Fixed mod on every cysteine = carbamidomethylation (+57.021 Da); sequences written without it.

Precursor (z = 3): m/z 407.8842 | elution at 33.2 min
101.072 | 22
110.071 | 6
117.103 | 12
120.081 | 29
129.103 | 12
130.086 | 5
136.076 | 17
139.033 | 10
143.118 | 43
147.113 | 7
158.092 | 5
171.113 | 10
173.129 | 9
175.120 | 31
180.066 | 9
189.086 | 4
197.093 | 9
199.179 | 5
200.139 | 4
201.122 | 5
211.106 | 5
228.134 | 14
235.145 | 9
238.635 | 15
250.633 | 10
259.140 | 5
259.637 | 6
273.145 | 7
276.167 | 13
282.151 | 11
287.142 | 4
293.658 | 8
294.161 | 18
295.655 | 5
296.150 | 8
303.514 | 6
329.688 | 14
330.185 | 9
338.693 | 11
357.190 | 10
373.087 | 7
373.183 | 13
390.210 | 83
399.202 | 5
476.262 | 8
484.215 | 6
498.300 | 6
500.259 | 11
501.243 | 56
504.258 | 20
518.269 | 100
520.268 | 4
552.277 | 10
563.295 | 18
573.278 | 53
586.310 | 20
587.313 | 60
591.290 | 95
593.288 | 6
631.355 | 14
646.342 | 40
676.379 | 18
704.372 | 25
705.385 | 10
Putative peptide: AREFSLQNTR
Match probability: 0.99
Formula: C51H84N18O17 | Matched intensity: 59% | Bond coverage: 7 of 9 | Neutral mass: 1220.631 Da | Residues whose order the peaks leave open: A1-E3
Assignments:
175.120: y1
276.167: y2
390.210: y3
518.269: y4
259.637: y4++
631.355: y5
357.190: b3
504.258: b4
591.290: b5
296.150: b5++
704.372: b6
158.092: y1-NH3
259.140: y2-NH3
373.183: y3-NH3
500.259: y4-H2O
501.243: y4-NH3
250.633: y4-H2O++
573.278: b5-H2O
287.142: b5-H2O++
476.262: a4
563.295: a5
676.379: a6
173.129: internal-SL-CO
201.122: internal-SL
101.072: Q immonium
120.081: F immonium

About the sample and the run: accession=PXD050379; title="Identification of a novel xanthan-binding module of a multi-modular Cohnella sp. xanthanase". Sample origin: Cohnella sp. Recorded for this sample: strain: 56 VKM B-36720; genome: JAZDQE000000000; material: culture supernatant (secretome); extract: in-gel tryptic digest. Enzyme used for proteolysis: trypsin. Peptides were fragmented with HCD and the spectra were recorded on Q Exactive HF.